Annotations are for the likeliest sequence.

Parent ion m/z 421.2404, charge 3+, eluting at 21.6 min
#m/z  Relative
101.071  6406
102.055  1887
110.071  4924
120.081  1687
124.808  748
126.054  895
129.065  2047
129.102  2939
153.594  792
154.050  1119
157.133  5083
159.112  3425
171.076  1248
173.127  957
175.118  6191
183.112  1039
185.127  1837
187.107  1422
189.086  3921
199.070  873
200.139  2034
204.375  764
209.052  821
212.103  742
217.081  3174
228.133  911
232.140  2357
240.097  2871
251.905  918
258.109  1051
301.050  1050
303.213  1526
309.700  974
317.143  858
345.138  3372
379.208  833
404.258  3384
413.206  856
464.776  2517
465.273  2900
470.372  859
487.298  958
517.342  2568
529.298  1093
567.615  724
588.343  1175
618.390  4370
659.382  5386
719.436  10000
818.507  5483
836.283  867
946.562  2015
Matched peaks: y6 at 719.436, Q immonium at 101.071, y1 at 175.118, y7 at 818.507, y5 at 618.390, internal-SE-28 at 189.086, a2 at 159.112, y3 at 404.258, internal-SEQ at 345.138, internal-SE at 217.081, y8-17^2 at 465.273, internal-EQ-18 at 240.097, y4 at 517.342, y8-18^2 at 464.776, internal-QV-28 at 200.139, y8 at 946.562, E immonium at 102.055, y2 at 303.213, b2 at 187.107, y9-18^2 at 529.298, internal-EQ at 258.109, y5^2 at 309.700, internal-QV at 228.133, internal-SE-18 at 199.070
Interpretation: VSEQVTTLTKR, very strong, 99%
PTMs: none
Elemental formula: C53H96N16O19
Theoretical neutral mass: 1260.7038 Da
Precursor error: -3.5 ppm
Share of listed intensity explained: 63%
Bonds covered: 9 of 10
Protein match: Integration host factor (IHF), DNA-binding protein, beta subunit (ihfB, A0A0K2G866)
Organism: Nitrospira moscoviensis
Precursor neutral mass: 1260.699 Da

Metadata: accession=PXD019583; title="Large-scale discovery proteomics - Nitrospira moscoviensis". The sample was taken from Nitrospira moscoviensis. Conditions of this sample: run type: fraction series; strain: M-1; genome: NZ_CP011801.1; material: cells; medium: NOB mineral salts medium with nitrite; setting: membrane bioreactor, steady state; extract: soluble protein fraction, high pH reversed-phase fractionated; fraction: high pH fraction 4. Proteolysis: trypsin. Instrument = Q Exactive.